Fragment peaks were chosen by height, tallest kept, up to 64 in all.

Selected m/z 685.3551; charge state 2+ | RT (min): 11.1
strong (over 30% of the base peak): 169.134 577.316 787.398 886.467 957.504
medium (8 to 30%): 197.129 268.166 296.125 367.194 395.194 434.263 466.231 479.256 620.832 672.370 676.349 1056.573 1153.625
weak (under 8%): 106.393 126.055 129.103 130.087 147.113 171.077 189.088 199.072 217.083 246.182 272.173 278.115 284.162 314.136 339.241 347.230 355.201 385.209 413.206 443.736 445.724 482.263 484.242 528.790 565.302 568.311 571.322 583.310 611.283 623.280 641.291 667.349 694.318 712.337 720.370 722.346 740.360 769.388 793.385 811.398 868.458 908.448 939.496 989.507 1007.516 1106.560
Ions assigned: y1 at 147.113 | y2 at 246.182 | y3 at 347.230 | y4 at 434.263 | y5 at 571.322 | y6 at 672.370 | y7 at 787.398 | y8 at 886.467 | y8++ at 443.736 | y9 at 957.504 | y9++ at 479.256 | y10 at 1056.573 | y10++ at 528.790 | y11 at 1153.625 | y11++ at 577.316 | y12++ at 620.832 | b2 at 217.083 | b3 at 314.136 | b4 at 413.206 | b5 at 484.242 | b6 at 583.310 | y1-H2O at 129.103 | y1-NH3 at 130.087 | y7-H2O at 769.388 | y8-H2O at 868.458 | y9-H2O at 939.496 | y11-H2O++ at 568.311 | b2-H2O at 199.072 | b3-H2O at 296.125 | b4-H2O at 395.194 | b5-H2O at 466.231 | b6-H2O at 565.302 | a2 at 189.088 | a4 at 385.209 | parent-H2O++ at 676.349 | int(PV-CO) at 169.134 | int(PV) at 197.129 | int(PVA) at 268.166 | int(SPV) at 284.162 | int(SPVA) at 355.201 | int(PVAVD) at 482.263
Suggested sequence: ESPVAVDTHSTVK
Estimated confidence: confident, 99%
Calculated monoisotopic mass: 1368.6885 Da
Mass error: +5.2 ppm
Source protein: Adenylate kinase (adkA, Q6LYG0)
Protein positions: 84-96
Residues the ladder does not order: none

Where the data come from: The study's record names Nitratidesulfovibrio vulgaris str. Hildenborough and Methanococcus maripaludis S2. Recorded for this sample: material: whole cells; medium: CCMA medium, anaerobic, 37 °C; time: stationary phase. The enzyme used for digestion was trypsin. For these measurements the instrument was Orbitrap Exploris 480 and fragmentation was done by HCD.